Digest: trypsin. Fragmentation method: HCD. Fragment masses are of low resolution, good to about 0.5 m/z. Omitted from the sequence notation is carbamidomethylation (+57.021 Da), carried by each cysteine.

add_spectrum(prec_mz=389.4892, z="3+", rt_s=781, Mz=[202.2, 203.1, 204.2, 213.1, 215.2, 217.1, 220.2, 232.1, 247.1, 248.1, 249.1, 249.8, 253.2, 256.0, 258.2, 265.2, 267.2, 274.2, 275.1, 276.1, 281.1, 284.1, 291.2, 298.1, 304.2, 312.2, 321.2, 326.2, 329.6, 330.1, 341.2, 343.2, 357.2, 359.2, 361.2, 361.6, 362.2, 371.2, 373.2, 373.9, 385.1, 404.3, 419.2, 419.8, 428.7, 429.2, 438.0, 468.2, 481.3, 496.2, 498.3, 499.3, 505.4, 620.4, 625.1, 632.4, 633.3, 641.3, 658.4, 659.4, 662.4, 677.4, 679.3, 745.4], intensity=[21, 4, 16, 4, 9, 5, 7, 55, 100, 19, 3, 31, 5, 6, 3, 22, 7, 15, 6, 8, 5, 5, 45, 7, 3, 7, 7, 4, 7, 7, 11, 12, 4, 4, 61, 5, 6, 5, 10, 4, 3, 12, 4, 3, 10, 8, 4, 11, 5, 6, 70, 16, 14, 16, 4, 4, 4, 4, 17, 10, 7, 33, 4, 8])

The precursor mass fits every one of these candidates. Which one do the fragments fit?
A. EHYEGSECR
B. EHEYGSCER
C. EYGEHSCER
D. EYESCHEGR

Candidate D, EYESCHEGR.

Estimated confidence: 0.99
Peak annotations: 498.3 (y4+) | 361.2 (y3+) | 232.1 (y2+) | 249.8 (y4++) | 265.2 (a2+) | 658.4 (y5+) | 499.3 (y4+ isotope) | 343.2 (y3-H2O+) | 468.2 (b7++) | 428.7 (y7-H2O++) | 373.2 (y6++) | 215.2 (y2-NH3+) | 745.4 (y6+)